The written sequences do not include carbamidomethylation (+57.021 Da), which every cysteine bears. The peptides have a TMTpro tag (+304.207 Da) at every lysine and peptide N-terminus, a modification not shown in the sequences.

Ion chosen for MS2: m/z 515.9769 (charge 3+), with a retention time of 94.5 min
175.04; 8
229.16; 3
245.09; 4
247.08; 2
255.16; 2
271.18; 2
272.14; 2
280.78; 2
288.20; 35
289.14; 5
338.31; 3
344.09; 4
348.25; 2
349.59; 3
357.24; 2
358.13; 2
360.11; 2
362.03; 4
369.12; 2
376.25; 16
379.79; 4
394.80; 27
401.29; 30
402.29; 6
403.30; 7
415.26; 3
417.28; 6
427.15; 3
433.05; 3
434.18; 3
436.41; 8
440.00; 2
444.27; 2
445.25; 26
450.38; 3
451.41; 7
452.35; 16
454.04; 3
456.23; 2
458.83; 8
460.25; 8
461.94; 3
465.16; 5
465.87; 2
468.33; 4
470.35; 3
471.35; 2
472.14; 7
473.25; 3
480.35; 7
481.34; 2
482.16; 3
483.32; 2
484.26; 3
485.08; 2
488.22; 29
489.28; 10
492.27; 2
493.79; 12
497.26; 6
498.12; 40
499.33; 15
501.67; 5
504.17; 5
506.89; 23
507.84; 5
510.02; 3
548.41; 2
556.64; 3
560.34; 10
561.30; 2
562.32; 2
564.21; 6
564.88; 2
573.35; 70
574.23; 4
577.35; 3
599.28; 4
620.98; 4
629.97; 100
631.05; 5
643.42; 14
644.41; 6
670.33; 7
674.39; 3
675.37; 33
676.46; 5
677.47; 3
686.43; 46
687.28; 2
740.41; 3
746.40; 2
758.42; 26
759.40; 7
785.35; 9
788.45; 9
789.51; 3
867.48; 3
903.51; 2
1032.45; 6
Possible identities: {"ALADLDELLIR": 0.99}
Elemental formula: C63[13C]7H121N15[15N]2O21
Precursor mass error: -0.6 ppm
Matched intensity: 55%
Bond coverage: 9 of 10
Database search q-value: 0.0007
Source protein: Basement membrane-specific heparan sulfate proteoglycan core protein (HSPG2, P98160)
Neutral mass: 1544.909 Da
Termini: one end was not made by the enzyme
Residues the ladder does not order: L2-A3
Labelled peaks: 175.04 = y1, 288.20 = y2, 348.25 = a1, 376.25 = b1, 394.80 = b5++, 401.29 = y3, 402.29 = y3 iso1, 452.35 = b6++, 493.79 = y8++, 560.34 = b3, 561.30 = b3 iso1, 573.35 = b8++, 629.97 = b9++, 643.42 = y5, 644.41 = y5 iso1, 675.37 = b4, 676.46 = b4 iso1, 686.43 = b10++, 758.42 = y6, 759.40 = y6 iso1, 788.45 = b5, 789.51 = b5 iso1, 903.51 = b6, 1032.45 = b7

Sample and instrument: The sample was sourced from Homo sapiens. Sample conditions: material: retina (macular punch inferior to fovea); mixed in multiplex: post-mortem interval 12 h and 18 h, 7 donors; fraction: high pH fraction 25% acetonitrile. The proteins had been digested by trypsin. The instrument in this experiment was Orbitrap Eclipse; ions were fragmented by CID. Fragment masses are of low resolution, good to about 0.5 m/z.